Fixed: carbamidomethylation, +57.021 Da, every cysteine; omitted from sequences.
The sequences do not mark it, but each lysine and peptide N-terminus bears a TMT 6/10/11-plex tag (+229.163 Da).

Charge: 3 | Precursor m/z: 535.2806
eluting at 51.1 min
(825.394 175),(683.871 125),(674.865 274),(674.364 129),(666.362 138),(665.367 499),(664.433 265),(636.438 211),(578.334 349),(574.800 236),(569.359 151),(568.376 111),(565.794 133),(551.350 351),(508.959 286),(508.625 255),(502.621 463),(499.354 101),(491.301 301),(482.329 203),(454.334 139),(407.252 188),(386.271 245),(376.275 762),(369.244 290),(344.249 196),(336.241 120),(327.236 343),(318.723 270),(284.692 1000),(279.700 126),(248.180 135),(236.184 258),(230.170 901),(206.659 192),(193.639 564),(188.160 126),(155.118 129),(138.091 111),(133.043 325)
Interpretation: RIS(ph)ICSSDK (99%)
Chemical formula: C58[13C]8H117N16[15N]2O23PS
Monoisotopic mass: 1602.8206 Da
Precursor error: -0.4 ppm
Intensity explained: 55%
Backbone bonds with an ion: 7 of 8
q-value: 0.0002
Residues the ladder does not order: S3-I4
Annotation: 133.043: immonium C(cam), 193.639: b(1) 2+, 230.170: tag ion, 284.692: b(3)-H3PO4 2+, 376.275: y(1), 386.271: b(1), 482.329: b(2)-NH3, 491.301: y(2), 499.354: b(2), 502.621: precursor-H3PO4 3+, 565.794: b(8)-H3PO4 2+, 568.376: b(3)-H3PO4, 578.334: y(3), 665.367: y(4), 825.394: y(5)

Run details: The biological material was derived from Homo sapiens. The proteins were cleaved with trypsin. Instrument | Q Exactive.